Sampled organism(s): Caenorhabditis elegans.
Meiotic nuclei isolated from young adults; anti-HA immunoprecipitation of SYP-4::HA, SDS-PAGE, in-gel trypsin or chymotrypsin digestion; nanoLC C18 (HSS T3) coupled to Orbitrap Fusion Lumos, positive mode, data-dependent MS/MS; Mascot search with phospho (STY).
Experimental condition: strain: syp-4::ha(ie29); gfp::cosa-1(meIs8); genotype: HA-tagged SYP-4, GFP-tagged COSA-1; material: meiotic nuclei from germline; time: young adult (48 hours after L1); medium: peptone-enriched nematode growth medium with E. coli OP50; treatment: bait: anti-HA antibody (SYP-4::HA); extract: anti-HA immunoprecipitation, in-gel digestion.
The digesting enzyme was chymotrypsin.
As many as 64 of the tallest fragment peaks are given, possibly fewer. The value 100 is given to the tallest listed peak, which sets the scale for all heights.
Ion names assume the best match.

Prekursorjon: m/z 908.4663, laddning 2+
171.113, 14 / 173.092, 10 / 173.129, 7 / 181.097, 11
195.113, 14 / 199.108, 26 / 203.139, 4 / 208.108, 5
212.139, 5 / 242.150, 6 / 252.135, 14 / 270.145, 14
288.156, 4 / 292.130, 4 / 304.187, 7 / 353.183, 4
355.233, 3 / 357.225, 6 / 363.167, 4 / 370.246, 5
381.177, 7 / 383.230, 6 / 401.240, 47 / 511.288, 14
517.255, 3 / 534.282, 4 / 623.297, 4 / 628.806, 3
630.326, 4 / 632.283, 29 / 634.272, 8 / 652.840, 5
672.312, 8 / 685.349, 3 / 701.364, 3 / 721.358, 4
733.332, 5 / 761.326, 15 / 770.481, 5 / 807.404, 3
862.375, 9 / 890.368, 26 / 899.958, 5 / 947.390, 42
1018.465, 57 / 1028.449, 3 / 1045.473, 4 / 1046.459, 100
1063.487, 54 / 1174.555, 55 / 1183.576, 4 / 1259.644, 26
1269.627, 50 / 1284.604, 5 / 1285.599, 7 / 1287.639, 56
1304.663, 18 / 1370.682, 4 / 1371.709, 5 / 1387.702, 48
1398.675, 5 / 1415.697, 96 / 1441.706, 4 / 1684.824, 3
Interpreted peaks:
y2 +AL 203.139
y3 +T 304.187
y4 +P 401.240
y7 +KLQ 770.481
b3 +SIR 357.225
b4 +C[Carbamidomethyl] 517.255
b5 +D 632.283
b6 +E 761.326
b7 +E 890.368
b8 +G 947.390
b9 +V 1046.459
b10 +K 1174.555
b11 +L 1287.639
b12 +Q 1415.697
b14²⁺ +PT 807.404
b15 +A 1684.824
y4-H2O 383.230
y5-H2O 511.288
y13-H2O 1441.706
y13-H2O²⁺ 721.358
b9-H2O 1028.449
b11-H2O 1269.627
b12-NH3 1398.675
a2 173.129
a6 733.332
a7 862.375
a9 1018.465
a11 1259.644
a12 1387.702
p-NH3²⁺ 899.958
int PT-CO 171.113
int TA 173.092
int PT-H2O 181.097
int PT 199.108
int LQ 242.150
int PTA-H2O 252.135
int PTA 270.145
int KLQ 370.246
Candidate peptides:
- SIRC[Carbamidomethyl]DEEGVKLQPTAL | 99%
Mods: carbamidomethylation on C4 | Calculated monoisotopic mass: 1814.9196 Da | Share of listed intensity explained: 81% | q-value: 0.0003 | Protein: RuvB-like 2 (ruvb-2, Q9GZH2) | Taxon: Caenorhabditis elegans | Precursor neutral mass: 1814.918 Da